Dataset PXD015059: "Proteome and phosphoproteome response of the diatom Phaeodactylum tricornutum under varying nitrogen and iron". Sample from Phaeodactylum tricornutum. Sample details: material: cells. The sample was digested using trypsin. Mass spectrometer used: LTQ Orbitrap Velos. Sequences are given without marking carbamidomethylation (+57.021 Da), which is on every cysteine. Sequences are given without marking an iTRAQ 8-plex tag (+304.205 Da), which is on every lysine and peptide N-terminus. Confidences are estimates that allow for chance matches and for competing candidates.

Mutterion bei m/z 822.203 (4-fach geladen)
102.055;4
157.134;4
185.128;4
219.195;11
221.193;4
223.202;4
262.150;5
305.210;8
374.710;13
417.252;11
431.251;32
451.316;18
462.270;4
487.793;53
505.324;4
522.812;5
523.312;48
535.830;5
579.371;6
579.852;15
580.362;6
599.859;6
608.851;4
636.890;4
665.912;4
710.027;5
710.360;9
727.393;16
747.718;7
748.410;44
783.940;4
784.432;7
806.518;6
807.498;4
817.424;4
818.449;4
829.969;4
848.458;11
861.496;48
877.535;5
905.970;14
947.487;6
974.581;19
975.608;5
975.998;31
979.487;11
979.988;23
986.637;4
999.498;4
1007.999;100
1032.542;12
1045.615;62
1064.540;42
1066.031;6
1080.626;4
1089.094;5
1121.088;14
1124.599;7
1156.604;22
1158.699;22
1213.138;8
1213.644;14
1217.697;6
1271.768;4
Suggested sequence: SLQDIIAILGM[Oxidation]DELSEDDKLTVSR
How sure: secure
Mods: oxidation on M11
Formula: C127[13C]14H241N35[15N]2O49S
Theoretical neutral mass: 3284.7635 Da
Intensity explained: 66%
Backbone bonds with an ion: 14 of 23
Organism: Phaeodactylum tricornutum
Measured neutral mass: 3284.783 Da
Order not fixed by the main ion series: S1-L2, Q3-D4, S15-L20, T21-V22, S23-R24
Marked peaks:
102.055;4 = Imm-E
157.134;4 = int(IA-CO)
185.128;4 = int(IA)
219.195;11 = ?
221.193;4 = ?
223.202;4 = ?
262.150;5 = y2
305.210;8 = cleaved tag
374.710;13 = ?
417.252;11 = ?
431.251;32 = ?
451.316;18 = ?
462.270;4 = y4
487.793;53 = ?
505.324;4 = b2
522.812;5 = ?
523.312;48 = ?
535.830;5 = ?
579.371;6 = ?
579.852;15 = ?
580.362;6 = ?
599.859;6 = ?
608.851;4 = ?
636.890;4 = ?
665.912;4 = ?
710.027;5 = y16³⁺
710.360;9 = y16³⁺ M+1
727.393;16 = y10²⁺
747.718;7 = y17³⁺
748.410;44 = b4
783.940;4 = y11²⁺
784.432;7 = ?
806.518;6 = ?
807.498;4 = ?
817.424;4 = ?
818.449;4 = ?
829.969;4 = ?
848.458;11 = y12²⁺
861.496;48 = b5
877.535;5 = ?
905.970;14 = y13²⁺
947.487;6 = y14-CH4SO²⁺
974.581;19 = b6
975.608;5 = ?
975.998;31 = y15-CH4SO²⁺
979.487;11 = y14²⁺
979.988;23 = y14²⁺ M+1
986.637;4 = ?
999.498;4 = y15-NH3²⁺
1007.999;100 = y15²⁺
1032.542;12 = y16-CH4SO²⁺
1045.615;62 = b7
1064.540;42 = y16²⁺
1066.031;6 = ?
1080.626;4 = ?
1089.094;5 = ?
1121.088;14 = y17²⁺
1124.599;7 = y18-CH4SO²⁺
1156.604;22 = y18²⁺
1158.699;22 = b8
1213.138;8 = y19²⁺
1213.644;14 = y19²⁺ M+1
1217.697;6 = ?
1271.768;4 = b9